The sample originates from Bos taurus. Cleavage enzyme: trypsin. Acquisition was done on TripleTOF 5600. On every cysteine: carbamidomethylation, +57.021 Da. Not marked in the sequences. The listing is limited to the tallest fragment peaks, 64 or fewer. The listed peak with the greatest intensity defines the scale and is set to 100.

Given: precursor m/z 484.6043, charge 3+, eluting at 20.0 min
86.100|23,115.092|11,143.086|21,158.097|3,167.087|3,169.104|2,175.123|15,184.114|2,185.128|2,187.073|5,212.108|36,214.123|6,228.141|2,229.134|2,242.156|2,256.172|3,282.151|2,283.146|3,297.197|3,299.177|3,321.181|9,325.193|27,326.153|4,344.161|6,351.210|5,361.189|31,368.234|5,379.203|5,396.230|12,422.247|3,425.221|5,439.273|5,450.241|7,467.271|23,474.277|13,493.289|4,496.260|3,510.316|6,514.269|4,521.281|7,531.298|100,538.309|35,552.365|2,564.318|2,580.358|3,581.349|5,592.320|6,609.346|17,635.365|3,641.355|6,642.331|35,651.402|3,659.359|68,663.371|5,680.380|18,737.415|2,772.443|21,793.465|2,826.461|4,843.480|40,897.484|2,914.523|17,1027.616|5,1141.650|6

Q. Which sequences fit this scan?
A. AAAPNLAALQGLGER
P(correct): 99%

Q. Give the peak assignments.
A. {"y1 +R": 175.123, "y3 +GE": 361.189, "y4 +L": 474.277, "y5 +G": 531.298, "y6 +Q": 659.359, "y7 +L": 772.443, "y8 +A": 843.480, "y8++": 422.247, "y9 +A": 914.523, "y10 +L": 1027.616, "y11 +N": 1141.650, "b2 +AA": 143.086, "b3 +A": 214.123, "b5 +PN": 425.221, "b6 +L": 538.309, "b7 +A": 609.346, "b8 +A": 680.380, "b9 +L": 793.465, "y1-NH3": 158.097, "y3-NH3": 344.161, "y5-NH3": 514.269, "y6-NH3": 642.331, "y6-H2O++": 321.181, "y8-NH3": 826.461, "y9-NH3": 897.484, "b6-NH3": 521.281, "b7-NH3": 592.320, "a7": 581.349, "int. GE": 187.073, "int. PN": 212.108, "int. LQ": 242.156, "int. APN": 283.146, "int. NLA": 299.177, "int. PNL": 325.193, "int. APNL": 396.230, "int. PNLAA": 467.271, "int. PNLAAL": 580.358, "imm(L/I)": 86.100}

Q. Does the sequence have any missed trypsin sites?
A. Missed cleavages: none.

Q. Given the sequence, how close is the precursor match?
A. The deviation from the calculated m/z of 484.6037 is +1.3 ppm.

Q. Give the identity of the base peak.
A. It is y5 at m/z 531.298: the last 5 residues (GLGER), charge 1+.

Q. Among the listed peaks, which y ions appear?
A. y1, y3, y4, y5, y6, y7, y8, y9, y10 and y11.